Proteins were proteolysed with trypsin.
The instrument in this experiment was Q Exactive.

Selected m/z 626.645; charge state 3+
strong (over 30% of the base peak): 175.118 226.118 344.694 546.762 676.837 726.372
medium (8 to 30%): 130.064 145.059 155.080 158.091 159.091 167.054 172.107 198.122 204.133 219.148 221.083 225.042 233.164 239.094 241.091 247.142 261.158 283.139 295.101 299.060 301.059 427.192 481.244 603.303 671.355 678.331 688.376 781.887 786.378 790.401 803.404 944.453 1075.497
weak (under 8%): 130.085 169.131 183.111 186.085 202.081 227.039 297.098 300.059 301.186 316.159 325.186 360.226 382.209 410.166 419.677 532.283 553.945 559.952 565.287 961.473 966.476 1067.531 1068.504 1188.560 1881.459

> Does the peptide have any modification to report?
No, there is none to report.

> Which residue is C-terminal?
Arginine, symbol R.

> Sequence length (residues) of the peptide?
18 residues in total.

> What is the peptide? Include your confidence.
SGGPQVFLMSADGSNVRR
Estimated confidence: 0.99

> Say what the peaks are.
676.837 (y12++), 344.694 (y6++), 726.372 (y13++), 226.118 (PQ internal), 546.762 (y10++), 175.118 (y1), 603.303 (y11++), 781.887 (y14-NH3++), 688.376 (y6), 481.244 (y9++), 233.164 (FL-CO internal), 790.401 (y14++), 145.059 (b2), 283.139 (GPQ internal), 944.453 (y9-NH3), 155.080 (GP internal), 803.404 (y7), 247.142 (VF internal), 261.158 (FL internal), 158.091 (y1-NH3), 198.122 (PQ-CO internal), 1075.497 (y10-NH3), 786.378 (y7-NH3), 219.148 (VF-CO internal), 671.355 (y6-NH3), 427.192 (b5), 202.081 (b3), 360.226 (VFL internal), 325.186 (PQV internal), 410.166 (b5-NH3), 382.209 (GPQV internal), 961.473 (y9)

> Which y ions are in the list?
y1, y6, y7, y9, y10, y11, y12, y13 and y14.

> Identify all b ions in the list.
b2, b3 and b5.

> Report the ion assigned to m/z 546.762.
The signal at m/z 546.762 corresponds to y10++, namely the last 10 residues (MSADGSNVRR), charge 2+.

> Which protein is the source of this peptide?
Protein TolB (tolB, A0A0K2GGW8), residues 319 to 336.